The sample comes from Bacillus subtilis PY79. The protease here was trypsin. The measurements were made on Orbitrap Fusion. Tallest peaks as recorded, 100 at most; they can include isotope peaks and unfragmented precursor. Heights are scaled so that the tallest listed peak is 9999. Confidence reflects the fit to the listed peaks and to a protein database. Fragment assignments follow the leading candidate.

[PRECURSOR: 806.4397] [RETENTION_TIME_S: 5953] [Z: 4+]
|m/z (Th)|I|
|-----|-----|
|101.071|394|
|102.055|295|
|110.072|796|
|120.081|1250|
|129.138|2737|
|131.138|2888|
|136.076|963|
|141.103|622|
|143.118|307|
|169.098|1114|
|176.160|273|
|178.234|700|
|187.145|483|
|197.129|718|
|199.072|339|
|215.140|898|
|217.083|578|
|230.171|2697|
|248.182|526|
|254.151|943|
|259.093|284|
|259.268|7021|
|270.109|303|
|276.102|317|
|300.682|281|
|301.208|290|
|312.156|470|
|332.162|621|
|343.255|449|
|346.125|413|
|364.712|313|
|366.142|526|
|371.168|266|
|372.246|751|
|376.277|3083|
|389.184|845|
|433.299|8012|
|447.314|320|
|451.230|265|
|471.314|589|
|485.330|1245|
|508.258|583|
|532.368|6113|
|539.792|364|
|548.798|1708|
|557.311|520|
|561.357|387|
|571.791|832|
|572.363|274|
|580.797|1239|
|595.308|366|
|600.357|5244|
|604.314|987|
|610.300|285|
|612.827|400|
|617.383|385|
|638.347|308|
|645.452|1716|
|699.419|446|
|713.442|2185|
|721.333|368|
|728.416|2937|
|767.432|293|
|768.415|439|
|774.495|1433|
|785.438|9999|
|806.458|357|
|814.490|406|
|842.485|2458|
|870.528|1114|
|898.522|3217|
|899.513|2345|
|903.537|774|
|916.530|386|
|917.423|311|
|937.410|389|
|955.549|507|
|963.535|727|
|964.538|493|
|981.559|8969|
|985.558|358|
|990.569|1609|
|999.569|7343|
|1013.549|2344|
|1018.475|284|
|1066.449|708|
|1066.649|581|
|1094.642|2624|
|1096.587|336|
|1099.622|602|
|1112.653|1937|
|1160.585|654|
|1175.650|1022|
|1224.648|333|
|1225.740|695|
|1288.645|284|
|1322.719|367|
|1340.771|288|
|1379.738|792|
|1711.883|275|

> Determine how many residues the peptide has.
27 residues.

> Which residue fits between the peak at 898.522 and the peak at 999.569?
The separation is 101.047, consistent with threonine (T) at residue mass 101.048.

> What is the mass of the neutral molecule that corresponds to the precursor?
3221.730 Da, which is the difference m/z − 1.00728 multiplied by 4.

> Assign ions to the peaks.
376.277 y(1)+ +K(tmt), 433.299 y(2)+ +G, 532.368 y(3)+ +V, 645.452 y(4)+ +I, 774.495 y(5)+ +E, 903.537 y(6)+ +E, 990.569 y(7)+ +S, 1175.650 y(9)+ +GQ, 1322.719 y(10)+ +F, 1379.738 y(11)+ +G, 301.208 b(1)+ +(tmt)-A, 372.246 b(2)+ +A, 485.330 b(3)+ +L, 600.357 b(4)+ +D, 728.416 b(5)+ +Q, 785.438 b(6)+ +G, 898.522 b(7)+ +I, 999.569 b(8)+ +T, 1112.653 b(9)+ +L, 1225.740 b(10)+ +I, 1340.771 b(11)+ +D, 767.432 b(6)-H2O+, 768.415 b(6)-NH3+, 981.559 b(8)-H2O+, 1094.642 b(9)-H2O+, 572.363 a(4)+, 870.528 a(7)+, 141.103 internal-AP-CO, 169.098 internal-AP, 187.145 internal-IT-CO, 197.129 internal-IT-H2O, 199.072 internal-DT-H2O, 215.140 internal-IT, 217.083 internal-DT, 259.093 internal-EE, 332.162 internal-PAY, 346.125 internal-SEE, 389.184 internal-PAYG, 101.071 imm(Q), 102.055 imm(E), 120.081 imm(F), 136.076 imm(Y), 230.171 intact tag, 129.138 reporter, 131.138 reporter

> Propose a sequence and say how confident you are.
(tmt)-AALDQGITLIDTAPAYGFGQSEEIVGK(tmt) 0.99

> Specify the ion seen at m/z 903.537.
m/z 903.537 is due to y(6)+, that is, the last 6 residues (EEIVGK), charge 1+.

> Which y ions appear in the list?
y1, y2, y3, y4, y5, y6, y7, y9, y10 and y11.